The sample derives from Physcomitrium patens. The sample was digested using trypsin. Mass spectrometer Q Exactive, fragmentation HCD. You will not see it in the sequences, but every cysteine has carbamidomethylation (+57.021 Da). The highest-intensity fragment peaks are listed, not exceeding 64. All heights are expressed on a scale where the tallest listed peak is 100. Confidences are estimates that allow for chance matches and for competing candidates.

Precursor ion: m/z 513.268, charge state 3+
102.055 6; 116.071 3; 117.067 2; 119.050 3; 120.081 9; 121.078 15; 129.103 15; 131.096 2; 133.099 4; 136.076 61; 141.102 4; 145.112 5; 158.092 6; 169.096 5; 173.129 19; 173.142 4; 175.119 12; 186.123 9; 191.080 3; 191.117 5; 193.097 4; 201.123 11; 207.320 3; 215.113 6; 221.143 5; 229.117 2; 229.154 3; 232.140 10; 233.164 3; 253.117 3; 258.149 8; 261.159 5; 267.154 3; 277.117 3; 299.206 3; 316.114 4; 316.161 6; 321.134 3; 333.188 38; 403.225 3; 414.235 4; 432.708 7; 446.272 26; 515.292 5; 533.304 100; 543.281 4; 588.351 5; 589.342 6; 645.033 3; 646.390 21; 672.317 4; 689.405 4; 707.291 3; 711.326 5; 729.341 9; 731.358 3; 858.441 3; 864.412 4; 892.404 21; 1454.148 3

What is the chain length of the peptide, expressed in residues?
The peptide has 14 residues.

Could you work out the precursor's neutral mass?
1536.782 Da; that is (m/z − 1.00728) times 3.

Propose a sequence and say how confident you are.
GKLDEEGYLSLTGR, 99%

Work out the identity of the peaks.
y5+ 533.304, imm. Y 136.076, y3+ 333.188, y4+ 446.272, y6+ 646.390, b8+ 892.404, internal LS-CO 173.129, y1+ 175.119, internal LS 201.123, y2+ 232.140, b7+ 729.341, b2+ 186.123, y5-H2O++ 258.149, y3-NH3+ 316.161, y1-NH3+ 158.092, imm. E 102.055, y2-NH3+ 215.113, b2-NH3+ 169.096, y5-H2O+ 515.292, b7-H2O+ 711.326, a8+ 864.412, b3-H2O++ 141.102, b4+ 414.235, b5+ 543.281, b6+ 672.317, internal EEG 316.114, b3+ 299.206, y5++ 267.154, internal LD 229.117

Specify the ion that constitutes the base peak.
You are looking at y5+ at m/z 533.304, which corresponds to the last 5 residues (SLTGR), charge 1+.

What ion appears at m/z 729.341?
The m/z 729.341 peak is b7+, meaning the first 7 residues (GKLDEEG), charge 1+.

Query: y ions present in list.
y1, y2, y3, y4, y5 and y6.